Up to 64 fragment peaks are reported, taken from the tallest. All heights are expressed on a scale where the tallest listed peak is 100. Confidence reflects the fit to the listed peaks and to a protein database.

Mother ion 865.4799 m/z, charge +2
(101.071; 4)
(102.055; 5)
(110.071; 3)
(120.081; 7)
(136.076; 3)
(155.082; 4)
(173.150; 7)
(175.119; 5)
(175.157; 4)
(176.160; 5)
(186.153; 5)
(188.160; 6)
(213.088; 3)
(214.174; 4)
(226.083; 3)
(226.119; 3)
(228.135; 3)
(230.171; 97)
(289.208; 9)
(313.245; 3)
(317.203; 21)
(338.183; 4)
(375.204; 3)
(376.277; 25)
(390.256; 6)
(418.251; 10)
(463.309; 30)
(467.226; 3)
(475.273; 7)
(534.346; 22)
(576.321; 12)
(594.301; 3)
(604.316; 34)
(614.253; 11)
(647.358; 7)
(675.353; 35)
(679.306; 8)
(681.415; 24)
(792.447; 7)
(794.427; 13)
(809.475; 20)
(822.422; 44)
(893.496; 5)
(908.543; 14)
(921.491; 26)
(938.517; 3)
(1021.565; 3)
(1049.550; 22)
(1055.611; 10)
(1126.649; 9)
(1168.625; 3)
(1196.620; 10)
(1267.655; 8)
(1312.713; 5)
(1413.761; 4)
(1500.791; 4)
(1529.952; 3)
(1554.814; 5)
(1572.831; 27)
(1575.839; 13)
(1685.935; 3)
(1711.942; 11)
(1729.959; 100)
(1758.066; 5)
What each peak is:
101.071 → immonium Q
102.055 → immonium E
120.081 → immonium F
228.135 → int VQ
230.171 → intact tag
289.208 → a1
317.203 → b1
375.204 → int FVQ
376.277 → y1
390.256 → a2
418.251 → b2
463.309 → y2
475.273 → b3
534.346 → y3
576.321 → a4
604.316 → b4
647.358 → a5
675.353 → b5
681.415 → y4
792.447 → y5-17
794.427 → a6
809.475 → y5
822.422 → b6
893.496 → a7
908.543 → y6
921.491 → b7
1049.550 → b8
1055.611 → y7
1126.649 → y8
1168.625 → a9
1196.620 → b9
1267.655 → b10
1312.713 → y10
1413.761 → y11
1729.959 → precursor
Top hit: (+229.16)-STGEAFVQFASK(+229.16)
Est. probability: 99%
PTMs: a TMT 6/10/11-plex tag on the N-terminus and a TMT 6/10/11-plex tag on K12 | Calculated monoisotopic mass: 1728.9452 Da | Mass error: +0.0 ppm | Precursor neutral mass: 1728.945 Da

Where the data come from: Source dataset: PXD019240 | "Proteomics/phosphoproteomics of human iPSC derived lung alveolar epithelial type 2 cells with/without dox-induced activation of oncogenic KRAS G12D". Species sampled: Homo sapiens. Enzymatic digestion was performed using trypsin. Note that the instrument was Q Exactive HF-X. Note that fragments of known charge are reported as if singly charged.